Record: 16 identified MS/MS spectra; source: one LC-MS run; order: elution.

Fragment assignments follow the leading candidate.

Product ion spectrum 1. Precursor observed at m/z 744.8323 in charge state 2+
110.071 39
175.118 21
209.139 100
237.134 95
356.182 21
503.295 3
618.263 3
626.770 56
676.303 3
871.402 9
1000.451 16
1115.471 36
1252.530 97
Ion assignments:
a_2 209.139
y_9 1252.530
b_2 237.134
y_9^2+ 626.770
Imm-H 110.071
y_8 1115.471
y_1 175.118
b_3-H2O 356.182
y_7 1000.451
y_6 871.402
b_5 618.263
y_10^2+ 676.303
Ranked matches:
#1 HVHDEYQNYQR, 0.99
Chemical formula: C64H89N21O21
Share of listed intensity explained: 99%
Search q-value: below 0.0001
Species: Pseudomonas putida

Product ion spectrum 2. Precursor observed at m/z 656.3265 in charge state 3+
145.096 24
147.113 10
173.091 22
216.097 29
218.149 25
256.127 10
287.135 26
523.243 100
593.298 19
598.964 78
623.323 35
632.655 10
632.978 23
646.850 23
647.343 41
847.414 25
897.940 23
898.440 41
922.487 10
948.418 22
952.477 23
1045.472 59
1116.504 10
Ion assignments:
y_10^2+ 523.243
y_17^3+ 598.964
y_10 1045.472
y_6 647.343
y_17^2+ 13C 898.440
y_16^2+ 847.414
y_2 218.149
a_2 145.096
y_17^2+ 897.940
b_2 173.091
y_9 948.418
y_1 147.113
b_9 922.487
b_3-H2O 256.127
y_11 1116.504
Ranked matches:
#1 ATTGTYKKAPGEDDNSIAK, 0.90
Chemical formula: C83H135N23O32
Share of listed intensity explained: 73%
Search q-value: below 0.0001
Species: Pseudomonas putida

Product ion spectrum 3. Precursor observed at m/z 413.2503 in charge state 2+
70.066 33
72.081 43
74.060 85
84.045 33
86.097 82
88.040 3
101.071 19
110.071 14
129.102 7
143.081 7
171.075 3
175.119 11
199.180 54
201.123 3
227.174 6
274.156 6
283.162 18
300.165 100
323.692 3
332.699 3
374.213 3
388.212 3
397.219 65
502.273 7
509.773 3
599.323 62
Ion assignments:
y_5^2+ 300.165
Imm-L/I 86.097
y_5 599.323
a_2 199.180
Imm-Q-NH3 84.045
Imm-P 70.066
Imm-Q 101.071
y_1 175.119
y_4 502.273
b_2 227.174
y_3 374.213
Ranked matches:
#1 LLPQQAR, 0.95
Chemical formula: C36H64N12O10
Share of listed intensity explained: 61%
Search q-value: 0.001
Species: Pseudomonas putida

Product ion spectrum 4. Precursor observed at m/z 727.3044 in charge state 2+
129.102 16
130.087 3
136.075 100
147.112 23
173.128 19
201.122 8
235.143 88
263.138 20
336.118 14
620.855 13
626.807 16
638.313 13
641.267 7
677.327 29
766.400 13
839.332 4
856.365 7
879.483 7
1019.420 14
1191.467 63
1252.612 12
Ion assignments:
Imm-Y 136.075
a_2 235.143
y_10 1191.467
y_1 147.112
b_2 263.138
y_1-H2O 129.102
y_8 1019.420
int YGD 336.118
y_5 641.267
y_7 856.365
y_7-NH3 839.332
y_1-NH3 130.087
Ranked matches:
#1 VYGDYQSGNC(cam)YK, 0.90
Chemical formula: C63H88N16O22S
Share of listed intensity explained: 73%
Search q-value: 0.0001
Species: Pseudomonas putida

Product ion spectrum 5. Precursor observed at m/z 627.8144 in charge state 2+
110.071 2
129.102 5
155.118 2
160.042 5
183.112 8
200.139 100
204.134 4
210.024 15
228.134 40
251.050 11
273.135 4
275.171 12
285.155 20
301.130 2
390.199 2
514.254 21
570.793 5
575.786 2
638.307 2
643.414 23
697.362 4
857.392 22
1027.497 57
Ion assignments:
a_2 200.139
y_10 1027.497
b_2 228.134
y_8 857.392
y_10^2+ 514.254
b_3 285.155
y_3 275.171
y_11^2+ 570.793
y_1-H2O 129.102
y_7 697.362
y_2 204.134
Imm-H 110.071
y_4 390.199
Ranked matches:
#1 NIGIC(cam)AHVDAGK, 0.99
Chemical formula: C52H87N17O17S
Share of listed intensity explained: 80%
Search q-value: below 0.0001
Species: Pseudomonas putida

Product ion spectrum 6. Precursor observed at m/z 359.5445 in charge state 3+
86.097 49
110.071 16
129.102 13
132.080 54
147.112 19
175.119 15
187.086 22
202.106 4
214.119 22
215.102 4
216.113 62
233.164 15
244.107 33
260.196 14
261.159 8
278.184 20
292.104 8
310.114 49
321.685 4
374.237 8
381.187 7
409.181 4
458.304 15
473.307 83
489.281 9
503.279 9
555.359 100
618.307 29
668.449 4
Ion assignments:
y_5 555.359
Imm-L/I 86.097
int GDH 310.114
y_5^2+ 278.184
Imm-H 110.071
y_1 175.119
y_4 458.304
a_2 129.102
y_9^2+ 489.281
a_4 381.187
b_4 409.181
y_6 668.449
Ranked matches:
#1 VGDHLPGLIR, 0.99
Chemical formula: C48H81N15O13
Share of listed intensity explained: 43%
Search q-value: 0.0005
Species: Pseudomonas putida

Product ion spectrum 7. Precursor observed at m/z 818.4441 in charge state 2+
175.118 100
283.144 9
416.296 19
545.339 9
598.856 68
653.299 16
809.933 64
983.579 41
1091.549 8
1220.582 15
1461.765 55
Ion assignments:
y_1 175.118
y_10^2+ 598.856
p-NH3^2+ 809.933
b_12 1461.765
y_8 983.579
y_3 416.296
b_5 653.299
b_10 1220.582
y_4 545.339
a_2 283.144
b_9 1091.549
Ranked matches:
#1 YFEGRPVIEELKR, 0.90
Chemical formula: C75H118N20O21
Share of listed intensity explained: 100%
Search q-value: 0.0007
Species: Pseudomonas putida

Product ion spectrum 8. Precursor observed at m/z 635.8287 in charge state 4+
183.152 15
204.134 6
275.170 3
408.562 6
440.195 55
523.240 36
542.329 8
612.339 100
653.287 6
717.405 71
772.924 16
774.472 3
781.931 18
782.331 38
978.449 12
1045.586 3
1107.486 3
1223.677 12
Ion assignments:
y_12^2+ 612.339
y_14^2+ 717.405
b_8^2+ 440.195
b_7 782.331
y_15^2+ 781.931
y_15-H2O^2+ 772.924
y_12 1223.677
b_9 978.449
y_6 542.329
b_6 653.287
y_2 204.134
y_12^3+ 408.562
y_3 275.170
b_10 1107.486
Ranked matches:
#1 LTAHDDEPVEPLPGERLEPGLAGK, 0.90
Chemical formula: C111H178N30O38
Share of listed intensity explained: 86%
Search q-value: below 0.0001
Species: Pseudomonas putida

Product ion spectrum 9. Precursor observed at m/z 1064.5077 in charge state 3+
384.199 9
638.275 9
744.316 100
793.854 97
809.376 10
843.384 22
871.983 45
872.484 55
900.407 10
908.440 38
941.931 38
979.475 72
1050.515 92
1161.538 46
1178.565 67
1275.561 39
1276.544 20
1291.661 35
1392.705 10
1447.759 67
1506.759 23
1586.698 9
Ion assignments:
b_13^2+ 744.316
b_14^2+ 793.854
y_10 1050.515
y_9 979.475
y_11 1178.565
y_11-NH3 1161.538
b_11 1275.561
y_8 908.440
b_17-H2O^2+ 941.931
y_12 1291.661
y_14 1506.759
b_15^2+ 843.384
b_16^2+ 900.407
y_13 1392.705
y_7 809.376
b_14 1586.698
b_3 384.199
b_11^2+ 638.275
Ranked matches:
#1 FVHGGEYHAYNPDVVNTLQAAVQQGDYAK, 0.90
Chemical formula: C143H207N39O45
Share of listed intensity explained: 80%
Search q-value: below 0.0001
Species: Pseudomonas putida

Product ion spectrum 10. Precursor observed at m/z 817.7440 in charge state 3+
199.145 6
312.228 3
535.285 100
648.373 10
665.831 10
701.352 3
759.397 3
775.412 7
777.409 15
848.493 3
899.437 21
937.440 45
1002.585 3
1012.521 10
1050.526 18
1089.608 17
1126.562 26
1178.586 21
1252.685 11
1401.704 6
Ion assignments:
y_5 535.285
y_8 937.440
b_12 1126.562
y_11 1178.586
b_9 899.437
y_9 1050.526
y_7 777.409
y_6 648.373
b_14^2+ 665.831
b_10 1012.521
b_15 1401.704
y_7-H2O 759.397
b_15^2+ 701.352
Ranked matches:
#1 TARPEVMGGLGGFGALC(cam)EIPAGYK, 0.90
Chemical formula: C108H171N29O32S2
Share of listed intensity explained: 85%
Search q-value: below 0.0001
Species: Pseudomonas putida

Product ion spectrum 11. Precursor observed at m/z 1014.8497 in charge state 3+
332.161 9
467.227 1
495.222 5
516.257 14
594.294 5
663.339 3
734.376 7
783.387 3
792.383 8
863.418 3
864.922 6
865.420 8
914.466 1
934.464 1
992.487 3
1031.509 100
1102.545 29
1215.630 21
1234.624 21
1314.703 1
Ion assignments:
y_10 1031.509
y_11 1102.545
y_12 1215.630
b_11 1234.624
y_10^2+ 516.257
int PAY 332.161
b_15^2+ 13C 865.420
y_7 734.376
b_15^2+ 864.922
int PAYY 495.222
int PAYYV 594.294
b_14^2+ 783.387
y_8 863.418
y_6 663.339
y_13 1314.703
y_9 934.464
b_16^2+ 914.466
Ranked matches:
#1 EISLPNMQHAIPAYYVIAPAEASSNLSR, 0.90
Chemical formula: C135H212N36O42S
Share of listed intensity explained: 95%
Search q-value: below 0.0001
Species: Pseudomonas putida

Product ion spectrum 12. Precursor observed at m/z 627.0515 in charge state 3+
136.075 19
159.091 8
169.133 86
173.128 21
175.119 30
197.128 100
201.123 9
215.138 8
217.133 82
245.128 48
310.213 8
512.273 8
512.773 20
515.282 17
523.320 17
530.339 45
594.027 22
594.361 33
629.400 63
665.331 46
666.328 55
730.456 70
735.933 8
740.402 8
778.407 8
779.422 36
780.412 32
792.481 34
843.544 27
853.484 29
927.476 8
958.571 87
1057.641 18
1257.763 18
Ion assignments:
b_2 197.128
y_8 958.571
a_2 169.133
y_6 730.456
y_5 629.400
y_4 530.339
y_14^2+ 792.481
y_16^3+ 13C 594.361
y_1 175.119
y_7 843.544
y_16^3+ 594.027
int SL-CO 173.128
y_11 1257.763
y_9 1057.641
b_5 523.320
int SL 201.123
y_13^2+ 735.933
int PVI 310.213
int LT 215.138
Ranked matches:
#1 VPVINVSLVDLTVNLKR, 0.99
Chemical formula: C85H151N23O24
Share of listed intensity explained: 62%
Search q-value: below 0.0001
Species: Pseudomonas putida

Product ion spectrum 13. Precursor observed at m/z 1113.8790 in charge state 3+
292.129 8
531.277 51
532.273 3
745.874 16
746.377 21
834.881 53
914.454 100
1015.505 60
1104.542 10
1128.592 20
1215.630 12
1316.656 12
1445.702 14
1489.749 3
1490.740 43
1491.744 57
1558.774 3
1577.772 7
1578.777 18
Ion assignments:
y_9 914.454
y_10 1015.505
y_5 531.277
y_11 1128.592
y_14 1445.702
y_13 1316.656
y_12 1215.630
b_2 292.129
y_15 1558.774
Ranked matches:
#1 YQTNQSQGASQLYQALIETSLTPTGQPDATK, 0.90
Chemical formula: C143H227N39O53
Share of listed intensity explained: 55%
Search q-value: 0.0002
Species: Pseudomonas putida

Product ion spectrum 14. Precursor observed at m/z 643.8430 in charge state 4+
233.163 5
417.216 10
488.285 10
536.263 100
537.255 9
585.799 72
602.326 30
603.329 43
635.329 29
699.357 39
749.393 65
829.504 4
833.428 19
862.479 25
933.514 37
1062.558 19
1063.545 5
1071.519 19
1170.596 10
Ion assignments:
b_10^2+ 536.263
b_11^2+ 585.799
y_6 749.393
b_13^2+ 699.357
y_8 933.514
y_5 602.326
b_12^2+ 635.329
y_7 862.479
b_10 1071.519
y_9 1062.558
y_4 488.285
b_11 1170.596
Ranked matches:
#1 VVHHPADLSDVVQIEALFNLAER, 0.90
Chemical formula: C115H182N32O35
Share of listed intensity explained: 83%
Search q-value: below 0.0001
Species: Pseudomonas putida

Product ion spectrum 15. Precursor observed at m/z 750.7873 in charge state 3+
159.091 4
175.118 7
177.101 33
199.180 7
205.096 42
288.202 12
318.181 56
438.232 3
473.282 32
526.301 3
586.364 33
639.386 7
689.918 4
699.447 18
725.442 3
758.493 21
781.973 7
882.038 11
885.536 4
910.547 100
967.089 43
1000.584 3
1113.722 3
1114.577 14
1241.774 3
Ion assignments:
y_16^2+ 910.547
b_3 318.181
y_17^2+ 967.089
b_2 205.096
a_2 177.101
y_6 758.493
y_15^2+ 882.038
y_13^2+ 781.973
y_1 175.118
y_11^2+ 689.918
y_10 1241.774
y_9 1113.722
y_12^2+ 725.442
Ranked matches:
#1 GFLIGSIIAHQLNKPLILFR, 0.99
Chemical formula: C108H176N28O24
Share of listed intensity explained: 70%
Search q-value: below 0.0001
Species: Pseudomonas putida
Probably mixed in: QALAAALPEGTLNDWLLGQIR (3+), giving y_2 288.202, y_4 473.282, b_6 526.301, y_5 586.364, b_7 639.386, y_6 699.447

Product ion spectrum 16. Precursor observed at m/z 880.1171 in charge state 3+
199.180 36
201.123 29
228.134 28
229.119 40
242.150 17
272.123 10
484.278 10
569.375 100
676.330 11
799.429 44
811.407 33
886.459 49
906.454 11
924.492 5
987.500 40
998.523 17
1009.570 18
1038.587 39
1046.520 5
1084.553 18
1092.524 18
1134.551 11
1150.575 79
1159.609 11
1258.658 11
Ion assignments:
y_5 569.375
y_10 1150.575
y_8 886.459
y_7 799.429
int EV 229.119
y_9 987.500
int EV-CO 201.123
b_11 1159.609
b_12 1258.658
b_3 272.123
b_5 484.278
Ranked matches:
#1 AAEVLVKEGFDVMVYTSDDPIIAR, 0.90
Chemical formula: C118H188N28O38S
Share of listed intensity explained: 61%
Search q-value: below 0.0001
Species: Pseudomonas putida

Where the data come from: The sample comes from Pseudomonas putida KT2440. The sample: strain: PaW85 (KT2440 isogenic); material: whole cells; genotype: rluA deletion; medium: M9 glucose + casamino acids; time: mid-log phase. The sample was digested using trypsin. Tandem mass spectra were obtained on LTQ Orbitrap XL.